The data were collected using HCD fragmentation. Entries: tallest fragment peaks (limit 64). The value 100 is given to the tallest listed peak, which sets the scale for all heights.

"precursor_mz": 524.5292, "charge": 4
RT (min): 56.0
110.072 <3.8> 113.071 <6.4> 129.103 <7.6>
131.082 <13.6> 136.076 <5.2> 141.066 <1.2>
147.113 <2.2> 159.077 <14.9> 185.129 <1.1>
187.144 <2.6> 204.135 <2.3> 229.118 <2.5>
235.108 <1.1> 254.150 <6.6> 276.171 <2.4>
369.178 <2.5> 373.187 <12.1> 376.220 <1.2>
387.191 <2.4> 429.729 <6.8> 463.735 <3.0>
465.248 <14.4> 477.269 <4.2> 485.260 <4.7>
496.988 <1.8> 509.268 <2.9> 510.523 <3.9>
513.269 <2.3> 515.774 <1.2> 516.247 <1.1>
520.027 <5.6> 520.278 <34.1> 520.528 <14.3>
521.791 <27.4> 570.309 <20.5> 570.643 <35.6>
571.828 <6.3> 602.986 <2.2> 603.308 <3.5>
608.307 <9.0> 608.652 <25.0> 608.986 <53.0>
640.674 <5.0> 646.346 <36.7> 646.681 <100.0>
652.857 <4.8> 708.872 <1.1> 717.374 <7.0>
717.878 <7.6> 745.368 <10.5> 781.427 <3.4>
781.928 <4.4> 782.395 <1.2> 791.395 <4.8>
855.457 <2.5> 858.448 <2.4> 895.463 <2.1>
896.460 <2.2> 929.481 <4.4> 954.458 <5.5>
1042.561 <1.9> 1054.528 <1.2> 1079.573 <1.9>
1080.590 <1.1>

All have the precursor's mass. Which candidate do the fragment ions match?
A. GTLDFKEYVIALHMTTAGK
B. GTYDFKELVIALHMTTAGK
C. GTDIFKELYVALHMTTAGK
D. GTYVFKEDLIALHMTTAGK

Answer: A, GTLDFKEYVIALHMTTAGK. How many b and y ions does each candidate match? 22 for A, 16 for B, 19 for C and 15 for D.

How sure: confident, 99%
Annotation: 110.072 Imm-H, 129.103 y1-H2O, 131.082 a2, 136.076 Imm-Y, 141.066 b2-H2O, 147.113 y1, 159.077 b2, 185.129 int IA, 204.135 y2, 229.118 int LD, 254.150 b3-H2O, 276.171 int FK, 369.178 b4-H2O, 373.187 y7++, 376.220 y4, 387.191 b4, 429.729 y8++, 465.248 y9++, 477.269 y5, 516.247 b5-H2O, 520.027 prec-H2O++++, 520.278 int KEYV, 521.791 y10++, 570.309 y15+++, 570.643 y15+++ isotope, 608.307 y6, 608.652 y16+++, 608.986 y16+++ isotope, 646.346 y17+++, 652.857 y12++, 717.374 y13++, 717.878 y13++ isotope, 745.368 y7, 781.427 y14++, 781.928 y14++ isotope, 791.395 b7, 858.448 y8, 929.481 y9, 954.458 b8